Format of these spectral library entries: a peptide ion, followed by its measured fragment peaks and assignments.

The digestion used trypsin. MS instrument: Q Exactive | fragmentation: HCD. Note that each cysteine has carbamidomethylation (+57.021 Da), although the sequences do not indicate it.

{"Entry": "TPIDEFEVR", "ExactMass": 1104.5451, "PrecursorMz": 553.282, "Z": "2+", "mzs": [84.044, 84.081, 86.096, 87.055, 88.039, 101.071, 102.055, 110.071, 120.081, 129.102, 130.065, 130.086, 133.061, 136.076, 143.118, 147.077, 147.113, 153.102, 155.081, 159.113, 171.113, 173.128, 175.071, 175.119, 183.113, 183.149, 185.165, 187.144, 197.128, 199.108, 200.139, 201.123, 203.139, 207.112, 211.144, 215.138, 229.118, 233.129, 235.108, 258.144, 263.104, 274.187, 292.130, 320.122, 326.172, 332.124, 336.708, 350.134, 357.250, 385.233, 413.219, 502.756, 550.298, 591.311, 613.295, 623.355, 641.364, 672.408, 679.339, 718.365, 769.466, 794.368, 907.451, 1004.495], "intensities": [9, 5, 100, 10, 4, 6, 6, 7, 26, 11, 5, 3, 35, 94, 10, 8, 11, 3, 5, 3, 22, 23, 5, 13, 3, 28, 3, 4, 4, 16, 5, 31, 6, 4, 12, 4, 5, 5, 18, 3, 16, 15, 3, 7, 6, 34, 5, 16, 13, 31, 11, 22, 10, 4, 6, 4, 4, 24, 16, 4, 41, 46, 25, 5], "ion": ["immonium E-H2O", "", "immonium L/I", "", "immonium D", "", "immonium E", "", "immonium F", "", "", "", "", "", "", "", "", "", "", "", "a2", "", "", "y1", "", "", "", "", "", "b2", "", "", "", "", "", "", "", "", "", "", "", "y2", "", "", "int. PID", "", "", "", "", "", "", "y8 2+", "y4", "", "", "", "", "", "y5", "", "", "y6", "y7", ""]}
Chance of being right: 99%

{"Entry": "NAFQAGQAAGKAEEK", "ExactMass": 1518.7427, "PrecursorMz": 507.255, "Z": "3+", "mzs": [110.072, 113.071, 120.081, 129.103, 130.087, 136.076, 141.067, 147.113, 155.082, 156.077, 157.061, 158.045, 158.093, 165.103, 185.057, 186.088, 186.124, 201.123, 203.066, 226.118, 240.134, 247.108, 257.124, 258.145, 276.135, 299.100, 329.161, 333.156, 347.172, 374.833, 418.753, 419.997, 420.996, 446.770, 455.280, 472.287, 476.235, 482.585, 530.277, 531.292, 545.271, 576.787, 577.283, 585.291, 585.797, 594.300, 600.349, 628.818, 629.336, 652.308, 661.354, 667.842, 668.344, 708.351, 713.362, 732.389, 803.422, 836.493, 899.780, 926.851, 927.395, 961.443, 988.495, 1059.531], "intensities": [16, 10, 100, 46, 14, 20, 31, 29, 12, 7, 6, 8, 81, 20, 9, 44, 8, 7, 7, 7, 8, 8, 8, 13, 27, 7, 7, 19, 10, 6, 10, 11, 17, 9, 22, 9, 8, 13, 28, 7, 8, 7, 8, 9, 26, 15, 8, 8, 8, 10, 24, 12, 19, 11, 8, 19, 24, 40, 7, 8, 12, 11, 18, 18], "ion": ["", "", "immonium F", "y1-H2O", "y1-NH3", "", "", "y1", "", "", "", "", "a2", "", "", "b2", "int. GK", "", "", "", "", "", "int. QAG", "y2-H2O", "int. FQ", "", "", "b3", "int. AFQ", "", "", "", "", "", "", "", "y4", "", "y11 2+", "", "", "", "", "y12-H2O 2+", "y12-NH3 2+", "y12 2+", "", "", "", "", "y6", "y13 2+", "y13 2+ isotope", "", "", "y7", "y8", "", "", "", "", "", "y10", "y11"]}
Chance of being right: 99%

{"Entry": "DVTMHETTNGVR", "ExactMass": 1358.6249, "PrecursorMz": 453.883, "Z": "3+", "mzs": [97.283, 110.072, 127.086, 136.075, 142.086, 151.608, 157.098, 168.157, 175.118, 187.108, 215.102, 319.287, 331.211, 457.227, 522.745, 546.302, 647.346, 703.444, 776.387, 781.652, 812.927, 913.437, 1091.228], "intensities": [7, 40, 8, 10, 13, 7, 10, 8, 10, 100, 10, 10, 8, 34, 12, 8, 16, 8, 25, 9, 9, 10, 10], "ion": ["", "immonium H", "", "", "", "", "int. GV", "", "y1", "a2", "b2", "", "y3", "y8 2+", "y9 2+", "y5", "y6", "", "y7", "", "", "y8", ""]}
Chance of being right: 99%

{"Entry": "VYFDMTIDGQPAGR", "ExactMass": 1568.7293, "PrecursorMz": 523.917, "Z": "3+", "mzs": [120.081, 129.066, 129.103, 130.087, 136.076, 147.113, 157.134, 158.093, 169.098, 172.072, 173.056, 173.129, 175.119, 183.114, 185.129, 186.088, 187.144, 190.083, 200.620, 214.119, 215.140, 216.098, 229.119, 232.141, 235.145, 243.146, 258.144, 263.104, 263.140, 275.172, 283.144, 301.116, 303.178, 311.140, 315.167, 330.112, 344.147, 348.124, 374.241, 382.220, 383.204, 400.232, 426.167, 477.181, 488.285, 511.265, 518.310, 568.286, 580.280, 585.311, 601.371, 633.337, 640.246, 683.315, 688.401, 696.371, 700.340, 739.314, 748.362, 759.439, 813.429, 858.506, 861.449, 914.474], "intensities": [10, 4, 5, 4, 29, 4, 51, 4, 6, 4, 6, 10, 15, 3, 26, 5, 7, 4, 18, 3, 4, 4, 9, 5, 24, 3, 5, 7, 14, 4, 3, 4, 14, 3, 8, 6, 3, 3, 3, 6, 10, 100, 13, 9, 10, 4, 58, 4, 3, 27, 5, 13, 4, 7, 20, 6, 30, 6, 20, 20, 6, 4, 23, 3], "ion": ["immonium F", "int. AG", "", "", "immonium Y", "", "", "y1-NH3", "int. PA", "", "int. DG", "", "y1", "", "", "int. GQ", "int. TI-CO", "", "y4 2+", "", "int. TI", "", "int. ID", "y2", "a2", "", "", "int. FD", "b2", "", "int. YF-CO", "int. DGQ", "y3", "int. YF", "", "int. DMT-H2O", "", "int. DMT", "", "y4-H2O", "y4-NH3", "y4", "int. YFD", "", "", "y5-NH3", "", "y6-NH3", "", "y6", "", "", "", "y7-NH3", "", "", "y7", "b6-H2O", "", "", "y8", "", "", "y9"]}
Chance of being right: 99%

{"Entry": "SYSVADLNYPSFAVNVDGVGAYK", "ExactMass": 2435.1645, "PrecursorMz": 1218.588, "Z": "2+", "mzs": [187.107, 223.108, 228.134, 251.102, 310.175, 320.124, 327.167, 332.159, 338.134, 351.166, 355.160, 373.175, 403.200, 419.192, 438.238, 468.246, 490.230, 491.227, 502.266, 506.211, 560.242, 571.307, 577.263, 587.244, 594.326, 605.256, 606.267, 616.329, 623.262, 698.358, 709.353, 715.377, 718.340, 731.362, 741.305, 745.349, 763.351, 808.418, 815.373, 830.394, 863.493, 887.439, 922.469, 1013.456, 1021.527, 1022.537, 1092.557, 1093.574, 1141.221, 1248.582, 1273.610, 1277.603, 1327.683, 1405.707, 1407.725, 1423.719, 1424.725, 1461.718, 1580.884, 1586.791, 1700.828, 1701.817, 1702.848, 1877.042], "intensities": [5, 17, 7, 17, 12, 26, 5, 8, 11, 4, 6, 5, 8, 16, 22, 5, 4, 6, 7, 5, 4, 4, 13, 4, 28, 12, 6, 6, 5, 6, 28, 5, 6, 7, 5, 5, 7, 10, 5, 9, 13, 6, 23, 8, 11, 12, 15, 10, 5, 5, 5, 7, 9, 6, 6, 81, 100, 6, 5, 19, 8, 19, 7, 6], "ion": ["int. SV", "a2", "int. LN", "b2", "y2", "b3-H2O", "", "int. PSF", "b3", "", "", "", "", "b4-H2O", "y4", "", "b5-H2O", "", "int. PSFAV", "", "", "", "", "", "y6", "b6-H2O", "", "", "b6", "", "y7", "", "b7-H2O", "", "", "", "", "y8", "", "", "", "", "y9", "b9", "y10", "y10 isotope", "y11", "", "", "", "", "", "", "y14-H2O", "", "y14", "y14 isotope", "", "", "y15", "y16", "", "", ""]}
Chance of being right: 99%